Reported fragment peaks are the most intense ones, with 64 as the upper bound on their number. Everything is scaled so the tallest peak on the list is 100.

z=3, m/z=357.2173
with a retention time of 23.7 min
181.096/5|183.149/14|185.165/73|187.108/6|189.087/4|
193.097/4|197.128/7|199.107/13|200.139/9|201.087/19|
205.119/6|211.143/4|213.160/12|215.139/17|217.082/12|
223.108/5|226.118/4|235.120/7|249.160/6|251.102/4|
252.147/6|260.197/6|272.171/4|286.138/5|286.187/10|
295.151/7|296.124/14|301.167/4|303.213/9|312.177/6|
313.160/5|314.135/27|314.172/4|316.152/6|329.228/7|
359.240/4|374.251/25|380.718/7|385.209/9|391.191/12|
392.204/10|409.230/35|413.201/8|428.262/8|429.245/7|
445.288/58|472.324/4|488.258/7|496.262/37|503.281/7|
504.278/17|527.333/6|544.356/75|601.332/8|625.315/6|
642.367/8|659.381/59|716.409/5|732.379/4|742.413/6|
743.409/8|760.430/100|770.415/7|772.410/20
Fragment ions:
y(2) +KR 303.213
y(3) +A 374.251
y(4) +A 445.288
y(5) +V 544.356
y(6) +D 659.381
y(7) +T 760.430
y(7)^2 380.718
y(8)^2 +P 429.245
b(2) +VL 213.160
y(2)-NH3 286.187
y(4)-NH3 428.262
y(5)-NH3 527.333
y(7)-H2O 742.413
y(7)-NH3 743.409
a(2) 185.165
int. PT-H2O 181.096
int. LP-CO 183.149
int. TD-CO 189.087
int. PT 199.107
int. AK 200.139
int. LP 211.143
int. TD 217.082
int. DVA 286.138
int. PTD-H2O 296.124
int. PTD 314.135
int. TDV 316.152
int. PTDV 413.201
Rank 1: VLPTDVAAKR
Match confidence: secure, 99%
Modified residues: none | Share of listed intensity explained: 64% | Backbone bonds with an ion: 7 of 9 | Measured neutral mass: 1068.630 Da | Residues whose order the peaks leave open: V1-L2, K9-R10

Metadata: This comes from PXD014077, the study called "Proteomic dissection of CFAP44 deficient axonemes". Biological source: Leishmania mexicana MHOM/GT/2001/U1103. The sample: strain: MHOM/GT/2001/U1103 Cas9 T7; material: flagellar skeletons (axonemes) of promastigotes; genotype: parental (Cas9 T7); extract: detergent- and salt-insoluble flagellar skeleton fraction. enzyme=trypsin. For these measurements the instrument was Q Exactive and fragmentation was done by HCD.